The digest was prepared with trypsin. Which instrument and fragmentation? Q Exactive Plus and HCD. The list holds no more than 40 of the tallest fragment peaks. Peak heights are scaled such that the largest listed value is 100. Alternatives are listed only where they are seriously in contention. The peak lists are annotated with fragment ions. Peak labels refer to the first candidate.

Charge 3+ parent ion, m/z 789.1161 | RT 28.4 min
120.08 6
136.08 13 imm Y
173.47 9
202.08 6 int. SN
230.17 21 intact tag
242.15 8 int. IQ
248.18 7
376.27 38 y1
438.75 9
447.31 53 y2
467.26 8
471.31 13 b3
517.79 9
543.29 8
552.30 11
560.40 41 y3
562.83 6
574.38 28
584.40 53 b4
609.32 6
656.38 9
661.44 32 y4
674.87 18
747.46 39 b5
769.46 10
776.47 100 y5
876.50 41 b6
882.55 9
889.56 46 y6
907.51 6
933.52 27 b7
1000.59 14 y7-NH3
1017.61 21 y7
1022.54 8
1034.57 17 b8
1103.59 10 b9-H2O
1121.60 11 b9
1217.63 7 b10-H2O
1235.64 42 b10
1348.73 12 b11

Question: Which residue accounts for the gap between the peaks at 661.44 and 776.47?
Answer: That is a gap of 115.03, so it matches asparagine (N) with deamidation (residue mass 115.03).

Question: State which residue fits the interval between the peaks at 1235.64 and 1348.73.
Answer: Gap: 113.09 | Match: leucine or isoleucine (L/I) | Residue mass: 113.08

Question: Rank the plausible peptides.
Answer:
1) [TMT6plex]-IGAIYEGTSNIQLN[Deamidated]TIAK[TMT6plex] | 99%

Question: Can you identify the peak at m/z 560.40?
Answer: The ion observed at m/z 560.40 is y3. It represents the last 3 residues (IAK), charge 1+.

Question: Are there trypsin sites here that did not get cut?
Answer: The peptide contains none.

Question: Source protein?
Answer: Short/branched chain specific acyl-CoA dehydrogenase, mitochondrial (CTHT_0037110, G0S7P9, Chaetomium thermophilum), residues 411 to 428.